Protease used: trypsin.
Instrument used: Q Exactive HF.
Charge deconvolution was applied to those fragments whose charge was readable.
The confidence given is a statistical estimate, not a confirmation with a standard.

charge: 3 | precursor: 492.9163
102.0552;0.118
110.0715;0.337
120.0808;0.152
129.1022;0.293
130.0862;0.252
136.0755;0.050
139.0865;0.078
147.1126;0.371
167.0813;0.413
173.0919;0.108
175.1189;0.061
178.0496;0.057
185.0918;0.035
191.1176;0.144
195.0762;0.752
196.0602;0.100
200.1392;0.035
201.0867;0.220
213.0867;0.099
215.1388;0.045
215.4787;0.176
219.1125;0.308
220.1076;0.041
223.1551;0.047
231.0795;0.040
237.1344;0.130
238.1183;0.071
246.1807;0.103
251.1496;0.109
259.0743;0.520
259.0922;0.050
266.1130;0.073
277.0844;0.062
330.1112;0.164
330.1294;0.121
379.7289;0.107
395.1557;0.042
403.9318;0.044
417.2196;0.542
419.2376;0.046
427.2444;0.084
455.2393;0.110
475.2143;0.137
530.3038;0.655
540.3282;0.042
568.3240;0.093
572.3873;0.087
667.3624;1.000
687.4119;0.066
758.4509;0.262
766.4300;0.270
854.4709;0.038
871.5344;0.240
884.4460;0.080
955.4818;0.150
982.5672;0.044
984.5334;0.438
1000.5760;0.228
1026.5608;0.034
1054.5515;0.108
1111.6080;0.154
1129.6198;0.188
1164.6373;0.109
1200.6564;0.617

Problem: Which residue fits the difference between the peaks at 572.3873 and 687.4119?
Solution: It works out to 115.0246, which fits aspartate (D) (residue mass 115.0269).

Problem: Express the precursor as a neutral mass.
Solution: That works out to 1475.727 Da: (m/z − 1.00728) × 3.

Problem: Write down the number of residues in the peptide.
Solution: The peptide has 13 residues.

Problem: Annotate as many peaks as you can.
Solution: {"y1 +K": 147.1126, "y2 +V": 246.1807, "y5 +RVA": 572.3873, "y6 +D": 687.4119, "y7 +A": 758.4509, "y7²⁺": 379.7289, "y8 +I": 871.5344, "y9 +E": 1000.5760, "y10 +E": 1129.6198, "y11 +A": 1200.6564, "b2 +EM(+15.99)": 277.0844, "y1-H2O": 129.1022, "y1-NH3": 130.0862, "y9-H2O": 982.5672, "y10-H2O": 1111.6080, "b2-CH4SO": 213.0867, "b2-H2O": 259.0743, "b3-H2O": 330.1112, "a1": 102.0552, "AEE internal": 330.1294}

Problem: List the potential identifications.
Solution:
* EM(+15.99)AEEIADRVAVK (0.99)

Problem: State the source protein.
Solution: Membrane-associated protein slr1513 (slr1513, P73954), residues 70 to 82.

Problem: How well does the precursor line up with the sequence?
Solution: With a calculated m/z of 492.9169, the error comes to -1.3 ppm.

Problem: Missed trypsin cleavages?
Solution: 1 found, after R9.

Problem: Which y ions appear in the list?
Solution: y1, y2, y5, y6, y7, y8, y9, y10 and y11.